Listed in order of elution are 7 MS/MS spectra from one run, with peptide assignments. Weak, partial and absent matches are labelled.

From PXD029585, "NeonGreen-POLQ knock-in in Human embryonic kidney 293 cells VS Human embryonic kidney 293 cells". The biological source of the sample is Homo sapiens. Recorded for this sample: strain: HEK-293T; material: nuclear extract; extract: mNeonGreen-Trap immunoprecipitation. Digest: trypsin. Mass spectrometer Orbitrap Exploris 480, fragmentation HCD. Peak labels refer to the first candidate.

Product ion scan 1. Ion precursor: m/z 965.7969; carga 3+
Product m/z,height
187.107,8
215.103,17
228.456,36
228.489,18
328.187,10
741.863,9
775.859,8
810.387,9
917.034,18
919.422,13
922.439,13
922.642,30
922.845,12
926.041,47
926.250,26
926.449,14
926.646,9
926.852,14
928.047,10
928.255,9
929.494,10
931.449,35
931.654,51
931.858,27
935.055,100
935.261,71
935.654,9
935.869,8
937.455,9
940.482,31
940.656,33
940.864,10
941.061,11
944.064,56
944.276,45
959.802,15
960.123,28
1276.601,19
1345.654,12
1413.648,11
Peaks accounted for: 929.494 y8, 1345.654 y12, 741.863 y13++, 810.387 y14++, 215.103 b2, 328.187 b3, 1276.601 b12, 1413.648 b13, 775.859 b14++, 919.422 b17++, 187.107 a2, 959.802 precursor-H2O+++, 960.123 precursor-NH3+++
Peptide call: DVLLSSSSRTDDHHGTEEPKQDTNVK, fairly high, 90%
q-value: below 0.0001; Protein's organism: Homo sapiens; Order not shown by the fragments: D1-V2, L4-D12, G15-E17, P19-K26

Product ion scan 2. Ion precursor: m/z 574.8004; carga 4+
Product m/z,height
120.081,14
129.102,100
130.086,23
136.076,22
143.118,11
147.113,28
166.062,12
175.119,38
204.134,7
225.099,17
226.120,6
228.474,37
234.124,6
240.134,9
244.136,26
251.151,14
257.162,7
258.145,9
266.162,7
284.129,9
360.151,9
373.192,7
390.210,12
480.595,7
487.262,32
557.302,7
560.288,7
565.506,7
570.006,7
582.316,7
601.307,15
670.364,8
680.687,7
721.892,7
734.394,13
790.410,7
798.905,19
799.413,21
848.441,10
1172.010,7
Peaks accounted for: 175.119 y1, 390.210 y4, 487.262 y5, 244.136 y5++, 601.307 y6, 670.364 b11++, 734.394 b12++, 798.905 b13++, 848.441 b14++, 790.410 b13-NH3++, 226.120 int. PGA, 136.076 imm(Y), 799.413 b13++ isotope
Peptide call: KPQLSHYRVETQEVNPGASR, fairly high, 90%
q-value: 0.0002; Protein's organism: Homo sapiens; Order not shown by the fragments: K1-T11, G17-S19

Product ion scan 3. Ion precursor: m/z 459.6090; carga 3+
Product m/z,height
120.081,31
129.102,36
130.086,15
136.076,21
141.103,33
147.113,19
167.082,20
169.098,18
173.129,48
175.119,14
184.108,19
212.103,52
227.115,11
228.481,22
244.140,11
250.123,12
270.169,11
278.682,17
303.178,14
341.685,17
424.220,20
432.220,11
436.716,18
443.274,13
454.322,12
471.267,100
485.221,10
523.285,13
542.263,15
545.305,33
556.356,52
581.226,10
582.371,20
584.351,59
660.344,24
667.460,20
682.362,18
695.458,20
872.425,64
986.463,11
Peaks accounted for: 175.119 y1, 303.178 y2, 432.220 y3, 545.305 y4, 682.362 y5, 341.685 y5++, 582.371 b5, 695.458 b6, 667.460 a6
Peptide call: RALLQLHLEQR, high, 99%
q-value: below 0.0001; Protein's organism: Homo sapiens; Order not shown by the fragments: R1-Q5
Probable co-eluting peptide: SRINLPAPNPDHVGGYK [z=4] - 147.113 y1, 244.140 b2, 424.220 y4, 471.267 b4, 523.285 y5, 584.351 b5, 660.344 y6, 872.425 y8, 986.463 y9

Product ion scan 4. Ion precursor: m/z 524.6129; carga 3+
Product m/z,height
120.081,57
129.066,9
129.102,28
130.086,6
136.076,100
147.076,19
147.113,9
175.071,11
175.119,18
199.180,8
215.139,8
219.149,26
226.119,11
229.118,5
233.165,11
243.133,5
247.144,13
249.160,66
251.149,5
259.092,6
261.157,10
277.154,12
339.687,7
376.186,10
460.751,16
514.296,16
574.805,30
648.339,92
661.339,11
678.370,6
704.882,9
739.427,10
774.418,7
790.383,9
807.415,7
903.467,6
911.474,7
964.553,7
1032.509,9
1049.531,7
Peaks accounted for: 175.119 y1, 678.370 y5, 339.687 y5++, 807.415 y6, 460.751 y7++, 1049.531 y8, 574.805 y9++, 648.339 y10++, 704.882 y11++, 277.154 b2, 661.339 y5-NH3, 790.383 y6-NH3, 903.467 y7-NH3, 1032.509 y8-NH3, 249.160 a2, 215.139 int. EI-CO, 219.149 int. FV-CO, 229.118 int. VE, 233.165 int. IF-CO, 243.133 int. EI, 247.144 int. FV, 261.157 int. IF, 376.186 int. FVE, 120.081 imm(F), 136.076 imm(Y)
Peptide call: YIFVEIESYPRR, high, 99%
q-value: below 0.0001; Protein's organism: Homo sapiens; Order not shown by the fragments: S8-R11

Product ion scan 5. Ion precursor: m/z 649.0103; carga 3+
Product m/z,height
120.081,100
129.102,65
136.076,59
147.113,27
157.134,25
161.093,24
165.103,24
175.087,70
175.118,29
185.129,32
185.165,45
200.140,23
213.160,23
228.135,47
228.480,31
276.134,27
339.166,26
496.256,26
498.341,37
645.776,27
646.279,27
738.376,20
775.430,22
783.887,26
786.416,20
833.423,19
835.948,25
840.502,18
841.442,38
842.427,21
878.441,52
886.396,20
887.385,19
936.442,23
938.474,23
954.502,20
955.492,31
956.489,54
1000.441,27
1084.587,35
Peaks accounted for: 147.113 y1, 775.430 y9, 878.441 y10, 954.502 b8, 129.102 y1-H2O
Peptide call: KNENLQNLLCGSGAGVISK, low, 60%

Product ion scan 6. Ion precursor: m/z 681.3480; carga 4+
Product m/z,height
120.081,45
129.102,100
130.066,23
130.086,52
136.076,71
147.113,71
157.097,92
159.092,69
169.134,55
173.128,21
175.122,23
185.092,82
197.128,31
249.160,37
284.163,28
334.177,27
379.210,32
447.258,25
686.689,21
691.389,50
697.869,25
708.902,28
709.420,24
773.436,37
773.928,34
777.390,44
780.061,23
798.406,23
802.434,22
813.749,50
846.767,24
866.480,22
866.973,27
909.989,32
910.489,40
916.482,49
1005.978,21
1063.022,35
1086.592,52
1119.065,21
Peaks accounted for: 147.113 y1, 1005.978 y17++, 1119.065 y19++, 780.061 y20+++, 813.749 y21+++, 846.767 y22+++, 185.092 b2, 284.163 b3, 129.102 y1-H2O, 130.086 y1-NH3, 157.097 a2, 120.081 imm(F)
Peptide call: SPVTTLLECM(+15.99)HKLGNSCEFRLLSK, fairly high, 90%
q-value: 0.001; Protein's organism: Homo sapiens; Order not shown by the fragments: S1-P2, E8-S23
Probable co-eluting peptide: YLGINSDGLVVGR [z=2] - 334.177 b3, 447.258 b4, 916.482 y9, 1086.592 y11

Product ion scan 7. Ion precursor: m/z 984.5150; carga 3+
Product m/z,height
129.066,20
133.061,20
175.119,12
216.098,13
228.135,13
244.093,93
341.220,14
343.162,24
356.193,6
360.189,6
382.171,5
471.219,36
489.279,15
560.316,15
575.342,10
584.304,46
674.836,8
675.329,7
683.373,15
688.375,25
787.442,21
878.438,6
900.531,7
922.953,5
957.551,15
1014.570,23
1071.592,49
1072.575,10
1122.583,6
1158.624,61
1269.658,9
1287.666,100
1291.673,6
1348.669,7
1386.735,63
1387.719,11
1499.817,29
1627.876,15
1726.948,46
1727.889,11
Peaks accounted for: 175.119 y1, 575.342 y4, 1348.669 y11, 674.836 y11++, 922.953 y16++, 1291.673 y23++
Peptide call: AALNPEIVSVIPNAVDPTDFTPDPFRR, low, 60%